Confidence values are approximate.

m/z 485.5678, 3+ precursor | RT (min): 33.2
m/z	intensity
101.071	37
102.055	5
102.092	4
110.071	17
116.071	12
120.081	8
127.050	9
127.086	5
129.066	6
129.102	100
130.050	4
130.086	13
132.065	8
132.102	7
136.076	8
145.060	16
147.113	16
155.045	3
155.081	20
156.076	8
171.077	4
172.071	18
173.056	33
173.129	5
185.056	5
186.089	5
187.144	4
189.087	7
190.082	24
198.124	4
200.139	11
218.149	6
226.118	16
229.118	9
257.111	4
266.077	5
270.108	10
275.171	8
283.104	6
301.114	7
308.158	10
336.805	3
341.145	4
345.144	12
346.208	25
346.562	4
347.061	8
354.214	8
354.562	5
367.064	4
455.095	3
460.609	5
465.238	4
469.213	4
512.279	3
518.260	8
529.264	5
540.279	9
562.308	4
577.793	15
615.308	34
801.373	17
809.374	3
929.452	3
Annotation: 147.113 y1; 218.149 y2; 275.171 y3; 346.208 y4; 518.260 y6; 615.308 y7; 308.158 y7^2; 801.373 y9; 465.238 y10^2; 529.264 y12^2; 577.793 y13^2; 173.056 b2; 301.114 b3; 129.102 y1-H2O; 130.086 y1-NH3; 200.139 y2-H2O; 155.045 b2-H2O; 283.104 b3-H2O; 145.060 a2; 226.118 int. PGA; 270.108 int. PGD; 341.145 int. GEPG; 354.214 int. PGAK; 540.279 int. PGAKGE; 101.071 Imm-Q; 102.055 Imm-E
Possible sequences:
* DGQPGAKGEPGDAGAK 0.99
Mods: none | Mass error: +1.3 ppm | Matched intensity: 61% | Backbone bonds with an ion: 11 of 15 | Protein match: Collagen alpha-1(I) chain (COL1A1, P02452) | Residues whose order the peaks leave open: D1-G2, G5-A6, G8-E9, G11-D12

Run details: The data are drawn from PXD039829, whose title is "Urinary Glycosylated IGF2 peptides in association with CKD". The material is from Homo sapiens. Experimental condition: material: urine; method: CE-MS/MS, Orbitrap Velos, positive mode, HCD. Undigested sample; no protease applied.